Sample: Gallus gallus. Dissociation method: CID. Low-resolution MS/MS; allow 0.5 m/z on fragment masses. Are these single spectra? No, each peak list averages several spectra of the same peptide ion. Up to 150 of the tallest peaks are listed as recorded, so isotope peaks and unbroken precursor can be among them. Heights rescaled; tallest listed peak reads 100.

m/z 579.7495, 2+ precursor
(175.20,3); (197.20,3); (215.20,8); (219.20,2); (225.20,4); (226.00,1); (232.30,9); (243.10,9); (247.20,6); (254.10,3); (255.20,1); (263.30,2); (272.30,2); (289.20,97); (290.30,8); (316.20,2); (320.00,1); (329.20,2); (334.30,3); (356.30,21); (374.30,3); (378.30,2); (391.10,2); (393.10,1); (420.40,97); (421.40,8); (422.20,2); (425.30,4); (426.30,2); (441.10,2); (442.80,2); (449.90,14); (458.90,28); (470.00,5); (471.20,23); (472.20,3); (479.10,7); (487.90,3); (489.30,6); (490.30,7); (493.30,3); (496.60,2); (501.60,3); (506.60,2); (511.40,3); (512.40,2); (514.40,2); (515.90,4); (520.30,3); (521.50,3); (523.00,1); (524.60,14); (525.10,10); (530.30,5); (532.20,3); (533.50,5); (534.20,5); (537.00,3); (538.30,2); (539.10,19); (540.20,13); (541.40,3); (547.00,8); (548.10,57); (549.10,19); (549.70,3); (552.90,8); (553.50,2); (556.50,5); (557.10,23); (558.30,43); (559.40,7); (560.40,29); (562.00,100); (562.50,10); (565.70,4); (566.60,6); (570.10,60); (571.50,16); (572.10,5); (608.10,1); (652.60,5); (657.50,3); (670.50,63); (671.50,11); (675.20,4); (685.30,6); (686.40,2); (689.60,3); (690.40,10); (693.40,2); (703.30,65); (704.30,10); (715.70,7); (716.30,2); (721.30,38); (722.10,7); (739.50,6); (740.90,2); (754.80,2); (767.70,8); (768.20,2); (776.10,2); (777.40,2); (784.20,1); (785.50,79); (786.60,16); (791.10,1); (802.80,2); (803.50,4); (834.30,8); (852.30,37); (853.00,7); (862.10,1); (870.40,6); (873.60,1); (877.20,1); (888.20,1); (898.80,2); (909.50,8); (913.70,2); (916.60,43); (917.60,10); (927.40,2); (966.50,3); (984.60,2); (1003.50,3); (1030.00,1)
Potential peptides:
  ELMDSYMGGR (99%)
Mods: none
Monoisotopic mass: 1157.4845 Da
Cleavages seen: 7 of 9
Order taken from the database: E1-L2, S5-Y6
Matched peaks:
m/z 175.20: y1+
m/z 215.20: y2-NH3+ or a2+
m/z 225.20: b2-H2O+
m/z 232.30: y2+
m/z 272.30: y3-NH3+
m/z 289.20: y3+
m/z 356.30: b3-H2O+
m/z 374.30: b3+
m/z 420.40: y4+
m/z 421.40: y4+ M+1
m/z 449.90: y8-H2O++
m/z 458.90: y8++
m/z 489.30: b4+
m/z 558.30: b5-H2O+
m/z 559.40: b5-H2O+ M+1
m/z 670.50: y6+
m/z 671.50: y6+ M+1
m/z 739.50: b6+
m/z 785.50: y7+
m/z 786.60: y7+ M+1
m/z 909.50: b8-H2O+
m/z 916.60: y8+
m/z 917.60: y8+ M+1
m/z 966.50: b9-H2O+